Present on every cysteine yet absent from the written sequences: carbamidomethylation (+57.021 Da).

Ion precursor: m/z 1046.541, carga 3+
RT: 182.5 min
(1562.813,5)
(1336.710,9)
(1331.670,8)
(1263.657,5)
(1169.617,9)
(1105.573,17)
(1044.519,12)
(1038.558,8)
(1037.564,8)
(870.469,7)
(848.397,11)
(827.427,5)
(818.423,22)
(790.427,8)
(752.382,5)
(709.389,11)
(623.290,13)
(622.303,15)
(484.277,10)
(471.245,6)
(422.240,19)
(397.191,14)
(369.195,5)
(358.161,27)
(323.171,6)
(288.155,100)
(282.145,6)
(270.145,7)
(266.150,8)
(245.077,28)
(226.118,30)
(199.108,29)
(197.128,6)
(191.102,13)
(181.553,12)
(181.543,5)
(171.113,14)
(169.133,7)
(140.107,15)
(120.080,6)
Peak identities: no ion series assigned
Possible sequences: no confident match
Neutral mass: 3136.601 Da

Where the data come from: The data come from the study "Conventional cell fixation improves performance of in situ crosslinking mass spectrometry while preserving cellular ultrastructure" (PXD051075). The study's record names Escherichia coli and Homo sapiens. Sample conditions: strain: A549; material: cells; treatment: 4% formaldehyde fixation; dose: 1 mM labeling reagent; time: 30 min labeling; medium: Ham's F-12K with 10% FBS. Protease: trypsin. The measurements used Orbitrap Eclipse as the mass spectrometer and HCD for fragmentation.